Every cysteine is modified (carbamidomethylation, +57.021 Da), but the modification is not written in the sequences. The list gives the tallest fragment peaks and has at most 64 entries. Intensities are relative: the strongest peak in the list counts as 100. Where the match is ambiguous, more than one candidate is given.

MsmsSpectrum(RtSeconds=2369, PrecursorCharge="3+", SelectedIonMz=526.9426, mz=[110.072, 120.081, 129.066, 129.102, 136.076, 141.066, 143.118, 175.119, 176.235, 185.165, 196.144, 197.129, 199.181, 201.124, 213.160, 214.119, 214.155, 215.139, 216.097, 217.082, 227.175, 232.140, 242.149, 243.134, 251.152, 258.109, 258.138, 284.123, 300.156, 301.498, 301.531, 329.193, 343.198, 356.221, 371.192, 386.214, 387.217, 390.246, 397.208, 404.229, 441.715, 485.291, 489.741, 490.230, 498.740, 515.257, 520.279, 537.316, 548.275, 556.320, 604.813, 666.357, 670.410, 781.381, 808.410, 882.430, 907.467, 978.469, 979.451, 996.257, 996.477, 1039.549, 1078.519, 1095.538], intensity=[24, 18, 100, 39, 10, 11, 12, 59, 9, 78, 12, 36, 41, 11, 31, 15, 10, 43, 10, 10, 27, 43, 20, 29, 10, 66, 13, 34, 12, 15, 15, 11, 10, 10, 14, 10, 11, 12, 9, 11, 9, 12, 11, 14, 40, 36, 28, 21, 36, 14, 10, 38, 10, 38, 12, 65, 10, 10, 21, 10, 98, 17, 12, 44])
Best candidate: GAEIIVNTDEFSKR (prob. 0.99)
Modifications: none
Elemental formula: C68H111N19O24
Calculated monoisotopic mass: 1577.8049 Da
Precursor mass error: +0.7 ppm
Matched intensity: 68%
Cleavages seen: 11 of 13
Fragment assignments:
Imm-F 120.081
b2 129.066
y1 175.119
int IV-CO 185.165
int II-CO 199.181
int IV 213.160
int VN 214.119
int EI-CO 215.139
int NT 216.097
int TD 217.082
int II 227.175
int EI 243.134
b3 258.109
a4 343.198
int EII 356.221
b4 371.192
y3 390.246
y7^2 441.715
y8-H2O^2 489.741
y8-NH3^2 490.230
y8^2 498.740
y4-NH3 520.279
y4 537.316
y9^2 548.275
y10^2 604.813
y5 666.357
y6 781.381
y7 882.430
y8-H2O 978.469
y8-NH3 979.451
y8 996.477
y9-NH3 1078.519
y9 1095.538

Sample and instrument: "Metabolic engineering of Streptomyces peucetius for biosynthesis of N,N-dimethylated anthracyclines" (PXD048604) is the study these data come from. Species of origin: Streptomyces peucetius subsp. caesius. enzyme=trypsin. Acquisition details: instrument Q Exactive HF, fragmentation HCD.